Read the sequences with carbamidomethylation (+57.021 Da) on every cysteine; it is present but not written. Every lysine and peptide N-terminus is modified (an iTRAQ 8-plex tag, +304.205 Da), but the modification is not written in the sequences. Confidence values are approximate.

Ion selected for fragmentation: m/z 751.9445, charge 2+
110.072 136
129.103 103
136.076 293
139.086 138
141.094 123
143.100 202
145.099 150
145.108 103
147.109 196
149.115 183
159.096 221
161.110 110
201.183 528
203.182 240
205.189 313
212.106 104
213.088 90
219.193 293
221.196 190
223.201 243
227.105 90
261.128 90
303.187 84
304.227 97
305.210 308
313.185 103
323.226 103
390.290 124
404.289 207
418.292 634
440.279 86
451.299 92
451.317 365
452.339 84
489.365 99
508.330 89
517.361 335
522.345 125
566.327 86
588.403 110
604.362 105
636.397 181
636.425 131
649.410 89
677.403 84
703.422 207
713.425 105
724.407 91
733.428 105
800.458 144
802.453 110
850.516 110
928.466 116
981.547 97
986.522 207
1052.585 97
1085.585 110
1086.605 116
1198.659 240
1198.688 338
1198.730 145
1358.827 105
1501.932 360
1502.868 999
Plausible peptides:
1. LVADFMAK 99%
Mods: only the fixed ones
Formula: C55[13C]14H115N15[15N]2O17S
Mass error: -2.9 ppm
Share of listed intensity explained: 33%
Bond coverage: 6 of 7
Species: Felis catus
Order not shown by the fragments: F5-M6
Peak identities:
intact tag: 305.210
b1: 418.292
y1: 451.317
a2: 489.365
b2: 517.361
y2: 522.345
b3: 588.403
b4: 703.422
y4: 800.458
b6: 981.547
y6: 986.522
b7: 1052.585
y7: 1085.585
precursor: 1502.868

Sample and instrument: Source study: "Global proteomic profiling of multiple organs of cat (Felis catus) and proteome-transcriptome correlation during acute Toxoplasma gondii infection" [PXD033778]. Taxon: Felis catus. Sample details: time: 7 days post-infection. For digestion, trypsin was used. Analysis was carried out on TripleTOF 5600.